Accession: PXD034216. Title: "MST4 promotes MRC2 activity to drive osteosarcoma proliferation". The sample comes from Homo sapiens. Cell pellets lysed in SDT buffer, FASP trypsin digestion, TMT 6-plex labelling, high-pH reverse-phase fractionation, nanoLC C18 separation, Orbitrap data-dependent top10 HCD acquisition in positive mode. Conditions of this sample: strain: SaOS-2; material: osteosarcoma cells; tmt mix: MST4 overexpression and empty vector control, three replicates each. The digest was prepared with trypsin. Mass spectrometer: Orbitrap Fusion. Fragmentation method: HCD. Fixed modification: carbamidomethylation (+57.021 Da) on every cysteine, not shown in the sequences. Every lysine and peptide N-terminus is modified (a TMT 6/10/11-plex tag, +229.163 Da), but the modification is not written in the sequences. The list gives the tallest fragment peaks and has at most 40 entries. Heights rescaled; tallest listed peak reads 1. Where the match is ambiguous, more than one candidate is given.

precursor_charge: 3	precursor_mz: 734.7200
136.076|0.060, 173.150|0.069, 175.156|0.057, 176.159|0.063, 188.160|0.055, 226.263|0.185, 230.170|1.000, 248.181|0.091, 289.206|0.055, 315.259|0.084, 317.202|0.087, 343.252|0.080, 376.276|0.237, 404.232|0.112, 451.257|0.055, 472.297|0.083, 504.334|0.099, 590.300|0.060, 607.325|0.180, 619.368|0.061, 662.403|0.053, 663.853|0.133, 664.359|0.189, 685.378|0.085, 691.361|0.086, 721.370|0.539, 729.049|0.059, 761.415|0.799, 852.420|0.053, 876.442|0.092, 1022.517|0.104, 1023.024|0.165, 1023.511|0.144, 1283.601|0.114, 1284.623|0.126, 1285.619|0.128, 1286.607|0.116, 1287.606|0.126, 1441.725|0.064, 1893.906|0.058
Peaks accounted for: 136.076 immonium Y | 230.170 cleaved tag | 289.206 a1 | 317.202 b1 | 376.276 y1 | 404.232 b2 | 504.334 y2 | 663.853 b7++ | 664.359 y3 | 691.361 b4 | 721.370 b8++ | 729.049 precursor-NH3+++ | 761.415 y4 | 876.442 y5 | 1441.725 b8
ID: SSWTYKDDPCQK
Est. probability: 99%
Mods: only the fixed ones; Chemical formula: C89[13C]12H155N20[15N]3O29S; Calculated mass: 2201.1395 Da; Error: -0.6 ppm; Bond coverage: 8 of 11; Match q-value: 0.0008; Protein's organism: Homo sapiens; Order taken from the database: W3-T4, Y5-D7